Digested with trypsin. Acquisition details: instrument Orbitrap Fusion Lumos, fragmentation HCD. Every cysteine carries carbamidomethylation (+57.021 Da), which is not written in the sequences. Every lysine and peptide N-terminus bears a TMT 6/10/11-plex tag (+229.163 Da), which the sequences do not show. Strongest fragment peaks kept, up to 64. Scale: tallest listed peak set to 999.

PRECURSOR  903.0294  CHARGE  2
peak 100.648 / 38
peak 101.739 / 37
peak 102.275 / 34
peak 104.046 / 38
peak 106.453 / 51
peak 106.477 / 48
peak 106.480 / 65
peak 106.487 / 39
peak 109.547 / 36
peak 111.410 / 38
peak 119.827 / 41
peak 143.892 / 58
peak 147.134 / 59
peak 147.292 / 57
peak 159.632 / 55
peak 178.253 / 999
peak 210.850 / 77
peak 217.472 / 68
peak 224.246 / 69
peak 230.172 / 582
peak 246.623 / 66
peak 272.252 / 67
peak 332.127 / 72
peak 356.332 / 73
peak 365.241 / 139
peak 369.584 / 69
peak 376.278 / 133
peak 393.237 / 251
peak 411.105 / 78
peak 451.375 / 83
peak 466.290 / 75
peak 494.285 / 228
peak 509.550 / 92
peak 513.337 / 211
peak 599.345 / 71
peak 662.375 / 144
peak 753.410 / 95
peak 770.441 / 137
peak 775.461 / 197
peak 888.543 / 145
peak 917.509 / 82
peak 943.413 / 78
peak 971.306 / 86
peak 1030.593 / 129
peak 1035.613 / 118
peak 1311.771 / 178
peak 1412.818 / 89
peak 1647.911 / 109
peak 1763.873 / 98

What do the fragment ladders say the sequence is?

Precursor at m/z 903.0294 and 2+, hence neutral mass 1804.044 Da.

The y ladder begins at 19.018 (water plus a proton) and is read from the C-terminus:
y1 376.278: +357.260 = K(+229.16)
y2 513.337: +137.059 = H
y4 770.441: +257.104 = a gap (could be A + W, or E + Q, in either order)
y5 917.509: +147.068 = F
y6 1030.593: +113.084 = L/I
y? 1311.771: +281.178 = an unread stretch
y? 1412.818: +101.047 = T
Delta (MH+ - last y): 392.23 = Y with the terminal +229.16

Starting from a proton (1.007), the b series reads from the N-terminus:
b1 393.237: +392.230 = Y with the terminal +229.16
b2 494.285: +101.048 = T
b4 662.375: +168.090 = a gap (could be A + P, in either order)
b5 775.461: +113.086 = L/I
b6 888.543: +113.082 = L/I
b7 1035.613: +147.070 = F

Sequence with mass gaps: YT[gap 168.090]LLF[gap 257.104]HK. Any L could be I.

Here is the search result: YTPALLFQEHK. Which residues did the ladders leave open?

PA weighs 168.090, for the gap of 168.090.
QE weighs 257.101, for the gap of 257.104.
The peptide's calculated mass is 1804.029 Da.

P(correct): 99%
Peak annotations:
230.172,whole tag
393.237,b1
494.285,b2
513.337,y2
775.461,b5
1311.771,y9
888.543,b6
662.375,b4
365.241,a1
770.441,y4
376.278,y1
1030.593,y6
1035.613,b7
753.410,y4-NH3
1412.818,y10
917.509,y5
466.290,a2
599.345,y8-NH3^2